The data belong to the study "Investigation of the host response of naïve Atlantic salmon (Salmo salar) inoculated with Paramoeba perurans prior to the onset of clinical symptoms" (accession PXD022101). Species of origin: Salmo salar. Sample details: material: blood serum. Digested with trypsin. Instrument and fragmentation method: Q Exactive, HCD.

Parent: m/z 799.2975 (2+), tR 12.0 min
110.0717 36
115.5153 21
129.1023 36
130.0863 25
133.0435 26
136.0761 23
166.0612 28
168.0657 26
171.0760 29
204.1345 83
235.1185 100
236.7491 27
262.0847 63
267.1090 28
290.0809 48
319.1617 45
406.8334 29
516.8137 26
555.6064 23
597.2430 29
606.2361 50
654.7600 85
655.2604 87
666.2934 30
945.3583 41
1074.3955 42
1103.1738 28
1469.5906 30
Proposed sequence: C(+57.02)EPHESTC(+57.02)YDDGK (almost certain)
Modifications: carbamidomethylation on C1 and carbamidomethylation on C8
Chemical formula: C63H92N18O27S2
Share of listed intensity explained: 74%
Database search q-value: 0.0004
Neutral mass: 1596.580 Da
Order not shown by the fragments: C1-E2, S6-C8, Y9-D10, G12-K13
Explained peaks: 110.0717 [imm. H] | 129.1023 [y1-H2O] | 130.0863 [y1-NH3] | 133.0435 [a1] | 136.0761 [imm. Y] | 204.1345 [y2] | 235.1185 [internal-PH] | 262.0847 [a2] | 267.1090 [internal-HE] | 290.0809 [b2] | 319.1617 [y3] | 597.2430 [y5] | 606.2361 [y10^2] | 654.7600 [y11^2] | 655.2604 [y11^2 isotope] | 945.3583 [y8] | 1074.3955 [y9]